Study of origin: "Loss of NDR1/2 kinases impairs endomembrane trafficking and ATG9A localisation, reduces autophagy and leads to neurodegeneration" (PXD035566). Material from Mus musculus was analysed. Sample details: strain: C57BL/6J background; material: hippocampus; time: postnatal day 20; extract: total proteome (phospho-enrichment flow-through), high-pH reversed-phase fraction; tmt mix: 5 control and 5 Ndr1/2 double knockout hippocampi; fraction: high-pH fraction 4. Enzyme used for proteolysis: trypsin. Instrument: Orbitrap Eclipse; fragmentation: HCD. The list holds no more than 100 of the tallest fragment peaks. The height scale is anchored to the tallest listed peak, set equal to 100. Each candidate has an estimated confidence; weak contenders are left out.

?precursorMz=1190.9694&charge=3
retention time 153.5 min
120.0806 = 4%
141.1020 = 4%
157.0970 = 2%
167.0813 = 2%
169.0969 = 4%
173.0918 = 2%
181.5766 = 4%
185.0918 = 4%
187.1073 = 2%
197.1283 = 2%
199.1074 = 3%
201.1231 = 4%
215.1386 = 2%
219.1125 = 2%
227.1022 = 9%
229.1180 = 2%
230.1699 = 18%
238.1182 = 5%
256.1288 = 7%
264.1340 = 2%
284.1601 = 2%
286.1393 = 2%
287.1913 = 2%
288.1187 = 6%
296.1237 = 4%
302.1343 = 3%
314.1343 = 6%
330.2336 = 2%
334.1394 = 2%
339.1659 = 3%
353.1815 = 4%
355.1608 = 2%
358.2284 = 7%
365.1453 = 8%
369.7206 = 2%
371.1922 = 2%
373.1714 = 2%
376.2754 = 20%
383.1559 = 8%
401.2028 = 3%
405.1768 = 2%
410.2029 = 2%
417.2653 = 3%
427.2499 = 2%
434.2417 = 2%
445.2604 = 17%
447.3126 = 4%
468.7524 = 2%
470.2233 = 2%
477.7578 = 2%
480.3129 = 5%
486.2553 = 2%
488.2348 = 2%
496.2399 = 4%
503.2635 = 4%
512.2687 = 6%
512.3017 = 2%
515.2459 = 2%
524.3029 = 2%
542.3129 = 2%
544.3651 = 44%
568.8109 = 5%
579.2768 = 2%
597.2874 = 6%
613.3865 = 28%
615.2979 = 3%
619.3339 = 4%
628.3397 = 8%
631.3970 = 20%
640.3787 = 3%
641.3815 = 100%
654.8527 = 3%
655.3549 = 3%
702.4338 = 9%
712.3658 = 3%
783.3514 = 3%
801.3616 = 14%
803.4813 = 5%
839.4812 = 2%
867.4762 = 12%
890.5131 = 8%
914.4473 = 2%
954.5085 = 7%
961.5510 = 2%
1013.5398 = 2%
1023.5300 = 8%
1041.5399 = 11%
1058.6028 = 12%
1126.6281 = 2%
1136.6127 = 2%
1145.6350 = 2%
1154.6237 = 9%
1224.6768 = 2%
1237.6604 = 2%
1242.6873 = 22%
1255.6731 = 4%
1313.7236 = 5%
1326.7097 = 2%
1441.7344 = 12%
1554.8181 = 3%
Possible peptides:
1. [+229.1629]-GASPVPESSLTADLLSVDAFAAPSPASTASPAK[+229.1629], 99%
Theoretical neutral mass: 3569.8871 Da | Mass error: -0.2 ppm | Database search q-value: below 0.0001 | Source protein: Clathrin coat assembly protein AP180 (Snap91, Q61548) | Taxon: Mus musculus
Explained peaks: y1 376.2754 | y2 447.3126 | y3 544.3651 | y4 631.3970 | y5 702.4338 | y6 803.4813 | y7 890.5131 | y8 961.5510 | y9 1058.6028 | y10 1145.6350 | y11 1242.6873 | y12 1313.7236 | b1 287.1913 | b2 358.2284 | b3 445.2604 | b4 542.3129 | b5 641.3815 | b7 867.4762 | b8 954.5085 | b9 1041.5399 | b10 1154.6237 | b11 1255.6731 | b12 1326.7097 | b13 1441.7344 | b14 1554.8181 | y4-H2O 613.3865 | y11-H2O 1224.6768 | b3-H2O 427.2499 | b4-H2O 524.3029 | b9-H2O 1023.5300 | b10-H2O 1136.6127 | b11-H2O 1237.6604 | a2 330.2336 | a3 417.2653 | a7 839.4812 | a9 1013.5398 | a10 1126.6281 | int. AP-CO 141.1020 | int. SP-CO 157.0970 | int. SP-H2O 167.0813 | int. AP 169.0969 | int. TA 173.0918 | int. SP 185.0918 | int. SV 187.1073 | int. PV 197.1283 | int. PE-CO 199.1074 | int. SL 201.1231 | int. LT 215.1386 | int. AF 219.1125 | int. PE 227.1022 | int. DL 229.1180 | int. ASP-H2O 238.1182 | int. ASP 256.1288 | int. SPV 284.1601 | int. VDA 286.1393 | int. TAD 288.1187 | int. PES-H2O 296.1237 | int. SVD 302.1343 | int. PES 314.1343 | int. DAF 334.1394 | int. APSP 353.1815 | int. SVDA 373.1714 | int. LTAD 401.2028 | int. DAFA 405.1768 | int. PASTAS 515.2459 | int. PVPESS 597.2874 | int. PESSLT 615.2979 | imm. F 120.0806 | whole tag 230.1699